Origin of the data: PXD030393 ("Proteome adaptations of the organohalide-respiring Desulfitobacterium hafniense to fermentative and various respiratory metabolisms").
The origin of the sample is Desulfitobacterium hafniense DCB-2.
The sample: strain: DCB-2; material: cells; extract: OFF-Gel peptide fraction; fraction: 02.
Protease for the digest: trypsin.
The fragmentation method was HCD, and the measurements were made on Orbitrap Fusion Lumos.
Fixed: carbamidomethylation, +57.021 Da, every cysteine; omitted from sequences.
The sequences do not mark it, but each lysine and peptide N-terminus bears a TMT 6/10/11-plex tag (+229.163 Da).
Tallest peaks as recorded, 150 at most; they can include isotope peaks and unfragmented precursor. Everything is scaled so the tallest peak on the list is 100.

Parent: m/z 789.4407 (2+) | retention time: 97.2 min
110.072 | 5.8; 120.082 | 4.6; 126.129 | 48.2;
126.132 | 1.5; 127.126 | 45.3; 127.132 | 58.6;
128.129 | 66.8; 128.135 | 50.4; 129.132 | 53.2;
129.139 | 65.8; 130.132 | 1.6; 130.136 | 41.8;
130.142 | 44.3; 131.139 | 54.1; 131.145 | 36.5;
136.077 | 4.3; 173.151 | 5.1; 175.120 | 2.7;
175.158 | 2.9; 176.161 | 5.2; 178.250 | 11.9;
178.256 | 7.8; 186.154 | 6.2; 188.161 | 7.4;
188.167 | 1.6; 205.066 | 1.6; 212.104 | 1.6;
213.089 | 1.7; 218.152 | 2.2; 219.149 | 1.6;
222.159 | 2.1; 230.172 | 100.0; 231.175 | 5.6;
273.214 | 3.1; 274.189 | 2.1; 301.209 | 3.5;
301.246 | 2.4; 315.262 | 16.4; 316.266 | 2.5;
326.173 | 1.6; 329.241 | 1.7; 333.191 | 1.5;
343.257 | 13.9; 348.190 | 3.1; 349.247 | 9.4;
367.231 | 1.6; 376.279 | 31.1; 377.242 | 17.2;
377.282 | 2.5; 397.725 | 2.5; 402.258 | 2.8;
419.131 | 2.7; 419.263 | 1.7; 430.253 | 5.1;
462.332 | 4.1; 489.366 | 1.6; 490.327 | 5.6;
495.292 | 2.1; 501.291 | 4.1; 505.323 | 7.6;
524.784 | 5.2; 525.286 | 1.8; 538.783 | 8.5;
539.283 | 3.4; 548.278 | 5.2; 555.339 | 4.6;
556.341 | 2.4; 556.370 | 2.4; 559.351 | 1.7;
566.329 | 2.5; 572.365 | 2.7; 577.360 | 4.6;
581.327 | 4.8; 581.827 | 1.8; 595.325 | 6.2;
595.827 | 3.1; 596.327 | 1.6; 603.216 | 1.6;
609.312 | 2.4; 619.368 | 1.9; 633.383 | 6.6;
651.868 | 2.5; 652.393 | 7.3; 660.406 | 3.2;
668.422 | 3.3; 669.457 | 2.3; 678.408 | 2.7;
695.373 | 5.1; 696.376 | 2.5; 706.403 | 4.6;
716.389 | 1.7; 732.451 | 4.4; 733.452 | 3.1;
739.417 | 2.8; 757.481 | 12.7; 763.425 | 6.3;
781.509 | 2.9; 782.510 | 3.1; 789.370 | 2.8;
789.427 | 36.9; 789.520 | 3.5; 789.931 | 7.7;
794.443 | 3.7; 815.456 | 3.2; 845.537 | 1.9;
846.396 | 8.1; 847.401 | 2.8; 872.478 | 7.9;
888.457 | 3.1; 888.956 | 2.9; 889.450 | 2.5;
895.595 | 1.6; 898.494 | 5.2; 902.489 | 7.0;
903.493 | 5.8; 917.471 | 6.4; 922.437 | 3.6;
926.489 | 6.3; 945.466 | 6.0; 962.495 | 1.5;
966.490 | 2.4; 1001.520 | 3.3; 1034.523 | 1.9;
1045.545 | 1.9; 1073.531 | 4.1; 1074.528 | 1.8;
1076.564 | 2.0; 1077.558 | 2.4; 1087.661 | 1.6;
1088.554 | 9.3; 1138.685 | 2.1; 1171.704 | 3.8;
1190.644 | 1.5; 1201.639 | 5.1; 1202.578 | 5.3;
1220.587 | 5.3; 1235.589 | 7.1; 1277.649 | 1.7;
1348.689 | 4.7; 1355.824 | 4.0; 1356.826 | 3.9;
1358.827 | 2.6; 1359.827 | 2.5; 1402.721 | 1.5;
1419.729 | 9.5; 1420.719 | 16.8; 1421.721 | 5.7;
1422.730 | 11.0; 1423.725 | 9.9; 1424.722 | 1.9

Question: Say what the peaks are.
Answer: 376.279 is y1 +K, 505.323 is y2 +E, 652.393 is y3 +F, 815.456 is y4 +Y, 872.478 is y5 +G, 1001.520 is y6 +E, 1088.554 is y7 +S, 1201.639 is y8 +I, 377.242 is b1 +F, 490.327 is b2 +I, 577.360 is b3 +S, 706.403 is b4 +E, 763.425 is b5 +G, 926.489 is b6 +Y, 559.351 is b3-18, 349.247 is a1, 462.332 is a2, 678.408 is a4, 898.494 is a6, 120.082 is imm F, 136.077 is imm Y, 230.172 is whole tag, 126.129 is tag reporter, 126.132 is tag reporter, 127.126 is tag reporter, 127.132 is tag reporter, 128.129 is tag reporter, 128.135 is tag reporter, 129.132 is tag reporter, 129.139 is tag reporter, 130.132 is tag reporter, 130.136 is tag reporter, 130.142 is tag reporter, 131.139 is tag reporter, 131.145 is tag reporter, 231.175 is whole tag+i, 377.282 is y1+i

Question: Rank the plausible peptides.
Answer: FISEGYFEK
Estimated probability: 0.99